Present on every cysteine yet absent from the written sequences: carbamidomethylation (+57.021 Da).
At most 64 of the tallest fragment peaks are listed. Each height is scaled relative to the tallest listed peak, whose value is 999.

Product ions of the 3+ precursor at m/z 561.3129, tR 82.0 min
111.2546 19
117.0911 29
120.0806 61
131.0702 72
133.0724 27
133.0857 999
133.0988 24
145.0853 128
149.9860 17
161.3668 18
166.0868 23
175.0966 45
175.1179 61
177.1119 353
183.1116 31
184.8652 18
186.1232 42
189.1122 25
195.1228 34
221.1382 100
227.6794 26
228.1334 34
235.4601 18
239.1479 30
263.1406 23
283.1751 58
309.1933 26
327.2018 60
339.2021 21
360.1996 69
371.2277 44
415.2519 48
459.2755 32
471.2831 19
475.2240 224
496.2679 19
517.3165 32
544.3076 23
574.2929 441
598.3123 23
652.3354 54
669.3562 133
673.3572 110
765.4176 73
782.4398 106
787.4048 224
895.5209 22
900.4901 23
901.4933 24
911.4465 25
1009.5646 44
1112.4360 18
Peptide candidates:
1) TPDLK[Carbamyl]ALLNVVDNAR 55%
2) [Carbamyl]-TPDLKALLNVVDNAR 35%
Taxon: Homo sapiens
Precursor neutral mass: 1680.917 Da
Fragment matches (best match):
  175.1179 y1+
  327.2018 int. LNV
  360.1996 y3+
  475.2240 y4+
  574.2929 y5+
  598.3123 b5+
  652.3354 b6-NH3+
  669.3562 b6+
  673.3572 y6+
  765.4176 b7-NH3+
  782.4398 b7+
  787.4048 y7+
  895.5209 b8+
  900.4901 y8+
  901.4933 y8+ M+1
  1009.5646 b9+

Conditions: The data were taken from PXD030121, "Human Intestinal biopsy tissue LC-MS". The sample was prepared from Homo sapiens. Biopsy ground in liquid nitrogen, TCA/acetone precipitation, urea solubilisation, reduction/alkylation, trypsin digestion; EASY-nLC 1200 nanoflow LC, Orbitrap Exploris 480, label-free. Conditions of this sample: material: colon biopsy tissue; clinical group: severe ulcerative colitis; treatment: none (no infliximab history). Digestion enzyme: trypsin. MS2 spectra: HCD, acquired on Orbitrap Exploris 480.